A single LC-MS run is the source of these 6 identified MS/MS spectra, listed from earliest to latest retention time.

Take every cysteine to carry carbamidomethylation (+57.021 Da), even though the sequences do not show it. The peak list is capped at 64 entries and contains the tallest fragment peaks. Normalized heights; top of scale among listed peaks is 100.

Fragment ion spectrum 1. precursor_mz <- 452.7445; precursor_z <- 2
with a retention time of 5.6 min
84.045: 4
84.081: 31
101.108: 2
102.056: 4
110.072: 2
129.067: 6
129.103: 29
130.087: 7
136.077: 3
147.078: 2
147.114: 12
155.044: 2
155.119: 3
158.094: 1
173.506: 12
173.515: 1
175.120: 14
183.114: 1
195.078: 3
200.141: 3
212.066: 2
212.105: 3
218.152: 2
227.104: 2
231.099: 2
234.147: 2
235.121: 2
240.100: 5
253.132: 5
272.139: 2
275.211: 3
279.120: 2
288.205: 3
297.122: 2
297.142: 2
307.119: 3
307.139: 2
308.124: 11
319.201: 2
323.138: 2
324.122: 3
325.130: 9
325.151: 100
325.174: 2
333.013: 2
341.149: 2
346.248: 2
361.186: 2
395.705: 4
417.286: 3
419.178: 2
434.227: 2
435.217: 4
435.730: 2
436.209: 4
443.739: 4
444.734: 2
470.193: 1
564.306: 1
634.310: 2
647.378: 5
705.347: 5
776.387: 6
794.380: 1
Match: KAAAEDTAK (prob. 0.90)
Modified residues: none
Calculated mass: 903.4662 Da
Species: Saccharomyces cerevisiae
Order taken from the database: A4-E5
Annotation: immonium E-H2O at 84.045, immonium K-NH3 at 84.081, a1 at 101.108, immonium E at 102.056, y1-H2O at 129.103, y1-NH3 at 130.087, y1 at 147.114, b2-NH3 at 183.114, b2 at 200.141, y2 at 218.152, y3 at 319.201, y4 at 434.227, prec-H2O++ at 443.739, y6 at 634.310, y7 at 705.347, y8 at 776.387

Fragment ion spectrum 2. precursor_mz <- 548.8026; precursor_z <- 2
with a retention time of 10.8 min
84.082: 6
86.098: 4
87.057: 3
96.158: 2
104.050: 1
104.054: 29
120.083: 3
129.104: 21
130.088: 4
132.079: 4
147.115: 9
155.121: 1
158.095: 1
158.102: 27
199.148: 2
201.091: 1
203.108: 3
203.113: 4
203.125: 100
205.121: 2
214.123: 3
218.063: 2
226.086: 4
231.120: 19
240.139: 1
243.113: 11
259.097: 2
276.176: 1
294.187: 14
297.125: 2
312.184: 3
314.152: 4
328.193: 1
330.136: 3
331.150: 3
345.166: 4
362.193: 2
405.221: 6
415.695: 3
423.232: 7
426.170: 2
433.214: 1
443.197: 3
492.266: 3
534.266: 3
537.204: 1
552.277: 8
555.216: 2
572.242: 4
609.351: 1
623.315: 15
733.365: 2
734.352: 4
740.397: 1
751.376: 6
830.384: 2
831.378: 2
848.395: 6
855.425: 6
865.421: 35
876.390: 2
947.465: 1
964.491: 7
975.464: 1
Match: LKDYTESLK (prob. 0.90)
Modified residues: none
Calculated mass: 1095.5812 Da
Species: Saccharomyces cerevisiae
Order taken from the database: L1-K2, Y4-L8
Annotation: immonium K-NH3 at 84.082, immonium L/I at 86.098, y1-NH3 at 130.088, y1 at 147.115, y6 at 740.397, y7 at 855.425

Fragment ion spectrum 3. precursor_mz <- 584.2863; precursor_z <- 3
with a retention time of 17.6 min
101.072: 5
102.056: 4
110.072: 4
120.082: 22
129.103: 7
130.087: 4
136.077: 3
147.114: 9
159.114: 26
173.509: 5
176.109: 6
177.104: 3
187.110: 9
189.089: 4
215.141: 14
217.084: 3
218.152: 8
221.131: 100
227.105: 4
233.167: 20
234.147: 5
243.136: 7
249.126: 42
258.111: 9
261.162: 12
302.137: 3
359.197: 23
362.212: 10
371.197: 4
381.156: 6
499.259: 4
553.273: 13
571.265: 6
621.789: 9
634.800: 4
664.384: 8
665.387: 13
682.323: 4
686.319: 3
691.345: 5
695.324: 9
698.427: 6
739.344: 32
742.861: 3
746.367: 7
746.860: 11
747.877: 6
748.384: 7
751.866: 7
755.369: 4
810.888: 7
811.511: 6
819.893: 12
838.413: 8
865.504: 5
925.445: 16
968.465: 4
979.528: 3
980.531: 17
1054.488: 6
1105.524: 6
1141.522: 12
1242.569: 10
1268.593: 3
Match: TFLFTSESVGEGHPDK (prob. 0.99)
Modified residues: none
Calculated mass: 1749.8210 Da
Order taken from the database: T1-F2, G12-H13, P14-D15
Annotation: immonium E at 102.056, immonium H at 110.072, immonium F at 120.082, y1-H2O at 129.103, y1-NH3 at 130.087, y1 at 147.114, SV-CO internal at 159.114, SV internal at 187.110, TS internal at 189.089, SE internal at 217.084, a2 at 221.131, FL-CO internal at 233.167, b2 at 249.126, FL internal at 261.162, y3 at 359.197, b3 at 362.212, GEGH internal at 381.156, y5 at 553.273, y11++ at 571.265, y12++ at 621.789, y6 at 682.323, y13-H2O++ at 686.319, y13++ at 695.324, y7 at 739.344, y14-H2O++ at 742.861, y14++ at 751.866, y8 at 838.413, y9 at 925.445, y10 at 1054.488, y11 at 1141.522, y12 at 1242.569

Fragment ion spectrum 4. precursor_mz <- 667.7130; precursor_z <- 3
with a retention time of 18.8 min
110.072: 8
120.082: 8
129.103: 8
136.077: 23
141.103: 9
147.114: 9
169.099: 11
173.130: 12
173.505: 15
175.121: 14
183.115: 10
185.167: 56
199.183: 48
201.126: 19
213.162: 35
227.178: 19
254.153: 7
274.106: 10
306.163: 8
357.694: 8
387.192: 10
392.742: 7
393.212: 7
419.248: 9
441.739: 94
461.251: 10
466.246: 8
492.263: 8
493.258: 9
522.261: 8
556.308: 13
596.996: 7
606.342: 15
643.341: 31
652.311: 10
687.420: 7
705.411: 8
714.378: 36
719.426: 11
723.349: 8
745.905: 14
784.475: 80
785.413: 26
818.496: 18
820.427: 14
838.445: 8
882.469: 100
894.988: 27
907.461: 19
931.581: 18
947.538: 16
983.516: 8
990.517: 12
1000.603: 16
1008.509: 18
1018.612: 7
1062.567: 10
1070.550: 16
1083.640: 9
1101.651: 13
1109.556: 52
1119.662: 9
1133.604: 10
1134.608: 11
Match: LVIGQHGLLSTPAASHIMR (prob. 0.99)
Modified residues: none
Calculated mass: 2000.0989 Da
Species: Saccharomyces cerevisiae
Order taken from the database: L1-V2, G4-Q5, H6-G7
Annotation: immonium H at 110.072, PA-CO internal at 141.103, PA internal at 169.099, LS-CO internal at 173.130, y1 at 175.121, LS-H2O internal at 183.115, a2 at 185.167, LL-CO internal at 199.183, LS internal at 201.126, b2 at 213.162, LL internal at 227.178, y2 at 306.163, y6++ at 357.694, y7++ at 393.212, y3 at 419.248, y8++ at 441.739, y9++ at 492.263, y4 at 556.308, y17+++ at 596.996, y5 at 643.341, b7 at 705.411, y6 at 714.378, y14++ at 745.905, y7 at 785.413, b8 at 818.496, y16++ at 838.445, y8 at 882.469, y17++ at 894.988, b9 at 931.581, y9 at 983.516, b10-H2O at 1000.603, b10 at 1018.612, y10 at 1070.550, b11-H2O at 1101.651, b11 at 1119.662

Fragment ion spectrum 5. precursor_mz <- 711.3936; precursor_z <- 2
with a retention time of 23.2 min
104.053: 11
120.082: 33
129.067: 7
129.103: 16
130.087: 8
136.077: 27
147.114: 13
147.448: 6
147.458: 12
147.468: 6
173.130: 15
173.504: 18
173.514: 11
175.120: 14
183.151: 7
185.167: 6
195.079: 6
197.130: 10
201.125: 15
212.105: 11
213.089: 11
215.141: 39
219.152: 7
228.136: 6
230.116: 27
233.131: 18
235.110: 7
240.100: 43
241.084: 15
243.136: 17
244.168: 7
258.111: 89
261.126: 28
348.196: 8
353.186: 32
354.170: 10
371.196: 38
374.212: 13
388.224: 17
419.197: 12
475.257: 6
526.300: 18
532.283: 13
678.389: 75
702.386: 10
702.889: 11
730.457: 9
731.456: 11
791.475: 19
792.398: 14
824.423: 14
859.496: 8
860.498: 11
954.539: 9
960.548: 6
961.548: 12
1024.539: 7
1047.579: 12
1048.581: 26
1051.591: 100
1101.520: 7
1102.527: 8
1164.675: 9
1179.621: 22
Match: QEIPYLPSAYIK (prob. 0.99)
Modified residues: none
Calculated mass: 1420.7602 Da
Species: Saccharomyces cerevisiae
Order taken from the database: Q1-E2, P7-I11
Annotation: y1-H2O at 129.103, y1-NH3 at 130.087, immonium Y at 136.077, y1 at 147.114, EI-CO internal at 215.141, a2 at 230.116, PY-CO internal at 233.131, AY internal at 235.110, b2-H2O at 240.100, b2-NH3 at 241.084, EI internal at 243.136, b2 at 258.111, PY internal at 261.126, AYI internal at 348.196, b3-H2O at 353.186, b3-NH3 at 354.170, b3 at 371.196, IPY internal at 374.212, PSAY internal at 419.197, y9++ at 526.300, PSAYI internal at 532.283, y6 at 678.389, prec-H2O++ at 702.386, prec-H2O++ isotope at 702.889, y7 at 791.475, b7-NH3 at 824.423, y8 at 954.539, y9 at 1051.591, y10 at 1164.675

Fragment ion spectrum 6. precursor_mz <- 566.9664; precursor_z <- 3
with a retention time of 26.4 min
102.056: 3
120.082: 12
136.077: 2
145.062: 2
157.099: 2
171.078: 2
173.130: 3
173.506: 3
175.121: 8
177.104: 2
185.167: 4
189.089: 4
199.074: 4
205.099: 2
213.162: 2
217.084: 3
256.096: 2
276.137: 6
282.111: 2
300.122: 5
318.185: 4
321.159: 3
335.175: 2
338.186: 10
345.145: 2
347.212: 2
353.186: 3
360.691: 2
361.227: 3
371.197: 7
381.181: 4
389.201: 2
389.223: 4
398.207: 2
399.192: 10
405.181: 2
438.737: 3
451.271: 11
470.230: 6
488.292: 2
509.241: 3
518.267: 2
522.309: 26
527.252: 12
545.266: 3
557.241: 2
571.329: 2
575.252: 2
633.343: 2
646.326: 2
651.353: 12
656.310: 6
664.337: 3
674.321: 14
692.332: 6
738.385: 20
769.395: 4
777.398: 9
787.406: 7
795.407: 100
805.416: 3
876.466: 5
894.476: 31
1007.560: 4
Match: ESTVAGFLVGSEALYR (prob. 0.99)
Modified residues: none
Calculated mass: 1697.8625 Da
Species: Saccharomyces cerevisiae
Order taken from the database: E1-S2, T3-G6
Annotation: a1 at 102.056, immonium F at 120.082, immonium Y at 136.077, GS internal at 145.062, VG internal at 157.099, y1 at 175.121, GF-CO internal at 177.104, LV-CO internal at 185.167, a2 at 189.089, b2-H2O at 199.074, GF internal at 205.099, LV internal at 213.162, b2 at 217.084, AGF internal at 276.137, b3-H2O at 300.122, GFL internal at 318.185, y2-NH3 at 321.159, y2 at 338.186, GSEA internal at 345.145, y6-H2O++ at 360.691, y7-H2O++ at 389.201, AGFL internal at 389.223, y7++ at 398.207, b4-H2O at 399.192, y8-H2O++ at 438.737, y3 at 451.271, b5-H2O at 470.230, y4 at 522.309, b6-H2O at 527.252, b6 at 545.266, y5-H2O at 633.343, y5 at 651.353, a7 at 664.337, b7-H2O at 674.321, b7 at 692.332, y6 at 738.385, y7-H2O at 777.398, b8-H2O at 787.406, y7 at 795.407, b8 at 805.416, y8-H2O at 876.466, y8 at 894.476, y9 at 1007.560

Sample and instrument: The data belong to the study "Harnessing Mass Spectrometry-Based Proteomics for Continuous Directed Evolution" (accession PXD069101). The sample was sourced from Saccharomyces cerevisiae. Yeast OrthoRep populations carrying the Arabidopsis methionine synthases AtMS1 or AtMS2 were continuously evolved under rising selenomethionine in methionine-free medium. Label-free untargeted proteomics compared evolved with unevolved (starter) populations of each enzyme to assess target enzyme abundance and host methionine metabolic adaptation. The sample: method: nano C18 LC, Orbitrap Fusion DDA, label-free. Cleavage enzyme: trypsin. Fragmentation was carried out by HCD.